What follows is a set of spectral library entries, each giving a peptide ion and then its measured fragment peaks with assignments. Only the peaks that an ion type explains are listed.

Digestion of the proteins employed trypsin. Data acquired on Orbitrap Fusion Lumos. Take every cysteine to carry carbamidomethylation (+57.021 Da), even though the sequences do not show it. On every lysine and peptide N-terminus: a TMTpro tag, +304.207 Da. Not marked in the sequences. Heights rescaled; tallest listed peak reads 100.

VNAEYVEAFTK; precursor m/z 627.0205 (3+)
120.080, 10 "F immonium"; 136.075, 28 "Y immonium"; 229.118, 6 "internal VE"; 305.214, 11 "tag ion"; 404.283, 5 "b1";
451.319, 50 "y1"; 552.367, 28 "y2"; 589.362, 34 "b3"; 681.426, 2 "y3-H2O"; 690.411, 8 "a4";
699.435, 16 "y3"; 718.404, 100 "b4"; 770.470, 8 "y4"; 853.477, 4 "a5"; 881.467, 38 "b5";
899.513, 6 "y5"; 980.536, 4 "b6"; 1109.582, 5 "b7"; 1180.621, 2 "b8"
Confidence in the match: firm

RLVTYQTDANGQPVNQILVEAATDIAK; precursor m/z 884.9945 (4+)
169.133, 3 "internal PV-CO"; 185.164, 2 "internal LV-CO"; 197.128, 3 "internal PV"; 213.159, 1 "internal LV"; 229.117, 2 "internal VE";
243.108, 5 "internal NQ"; 300.155, 2 "internal VEA"; 305.213, 1 "tag ion"; 311.171, 8 "internal PVN"; 342.202, 2 "internal LVE";
356.192, 4 "internal NQI"; 413.239, 1 "internal LVEA"; 439.229, 14 "internal QPVN"; 451.320, 30 "y1"; 469.275, 2 "internal NQIL";
522.357, 44 "y2"; 533.321, 3 "b6 2+"; 552.312, 5 "internal PVNQI"; 635.441, 16 "y3"; 641.358, 12 "b8 2+";
676.877, 6 "b9 2+"; 733.899, 10 "b10 2+"; 750.467, 13 "y4"; 762.409, 9 "b11 2+"; 817.927, 8 "b12-NH3 2+";
826.438, 100 "b12 2+"; 851.515, 14 "y5"; 922.553, 8 "y6"; 924.498, 17 "b14 2+"; 981.520, 11 "b15 2+";
993.589, 4 "y7"; 1037.037, 4 "b16-NH3 2+"; 1045.549, 20 "b16 2+"; 1065.631, 2 "b6"; 1093.579, 3 "b17-NH3 2+";
1102.091, 9 "b17 2+"; 1104.624, 2 "y8-H2O"; 1122.632, 4 "y8"; 1150.125, 2 "b18-NH3 2+"; 1158.633, 6 "b18 2+";
1203.689, 1 "y9-H2O"; 1208.168, 1 "b19 2+"; 1221.701, 2 "y9"; 1272.684, 1 "b20 2+"; 1281.710, 3 "b8";
1334.778, 2 "y10"; 1352.753, 1 "b9"; 1466.786, 1 "b10"; 1523.813, 2 "b11"; 1623.874, 1 "a12";
1651.869, 7 "b12"
Confidence in the match: firm